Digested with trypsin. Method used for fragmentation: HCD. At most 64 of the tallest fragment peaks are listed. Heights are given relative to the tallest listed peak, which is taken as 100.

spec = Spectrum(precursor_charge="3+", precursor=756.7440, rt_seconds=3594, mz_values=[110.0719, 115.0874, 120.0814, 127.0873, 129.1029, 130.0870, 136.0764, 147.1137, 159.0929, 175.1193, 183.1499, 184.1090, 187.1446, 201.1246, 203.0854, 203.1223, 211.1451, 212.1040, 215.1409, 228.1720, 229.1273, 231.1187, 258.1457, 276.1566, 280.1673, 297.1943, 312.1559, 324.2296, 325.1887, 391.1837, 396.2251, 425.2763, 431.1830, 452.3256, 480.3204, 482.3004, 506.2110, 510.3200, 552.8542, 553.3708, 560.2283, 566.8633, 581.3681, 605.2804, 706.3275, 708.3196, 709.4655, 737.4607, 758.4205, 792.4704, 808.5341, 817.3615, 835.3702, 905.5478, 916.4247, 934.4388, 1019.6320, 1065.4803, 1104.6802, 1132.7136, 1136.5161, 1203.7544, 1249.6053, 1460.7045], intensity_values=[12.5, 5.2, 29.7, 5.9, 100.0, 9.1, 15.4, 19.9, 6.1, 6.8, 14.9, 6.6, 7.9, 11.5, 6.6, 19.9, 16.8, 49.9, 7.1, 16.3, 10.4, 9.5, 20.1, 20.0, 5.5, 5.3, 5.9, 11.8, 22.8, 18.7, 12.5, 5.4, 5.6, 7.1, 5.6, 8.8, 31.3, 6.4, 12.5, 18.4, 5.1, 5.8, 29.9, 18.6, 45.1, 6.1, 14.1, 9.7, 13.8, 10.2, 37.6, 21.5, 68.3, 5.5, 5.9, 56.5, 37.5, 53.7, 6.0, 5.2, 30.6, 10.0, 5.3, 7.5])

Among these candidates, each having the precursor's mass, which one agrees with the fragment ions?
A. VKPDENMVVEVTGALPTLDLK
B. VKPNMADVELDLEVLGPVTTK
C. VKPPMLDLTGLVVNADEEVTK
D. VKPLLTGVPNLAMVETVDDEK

D; VKPLLTGVPNLAMVETVDDEK. Matched b and y ion counts: 2 for A, 2 for B, 2 for C and 20 for D.

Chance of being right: 0.99
Fragment annotation: 147.1137 -> y1 | 276.1566 -> y2 | 391.1837 -> y3 | 506.2110 -> y4 | 605.2804 -> y5 | 706.3275 -> y6 | 835.3702 -> y7 | 934.4388 -> y8 | 1065.4803 -> y9 | 1136.5161 -> y10 | 1249.6053 -> y11 | 1460.7045 -> y13 | 228.1720 -> b2 | 709.4655 -> b7 | 808.5341 -> b8 | 1019.6320 -> b10 | 510.3200 -> b10++ | 1132.7136 -> b11 | 566.8633 -> b11++ | 1203.7544 -> b12 | 129.1029 -> y1-H2O | 130.0870 -> y1-NH3 | 258.1457 -> y2-H2O | 817.3615 -> y7-H2O | 916.4247 -> y8-H2O | 211.1451 -> b2-NH3 | 184.1090 -> int. PN-CO | 187.1446 -> int. LT-CO | 201.1246 -> int. TV | 203.0854 -> int. AM | 203.1223 -> int. MV-CO | 212.1040 -> int. PN | 215.1409 -> int. LT | 231.1187 -> int. MV | 324.2296 -> int. PLL | 325.1887 -> int. PNL | 396.2251 -> int. PNLA | 425.2763 -> int. PLLT | 431.1830 -> int. TVDD | 452.3256 -> int. KPLL | 482.3004 -> int. PLLTG | 581.3681 -> int. PLLTGV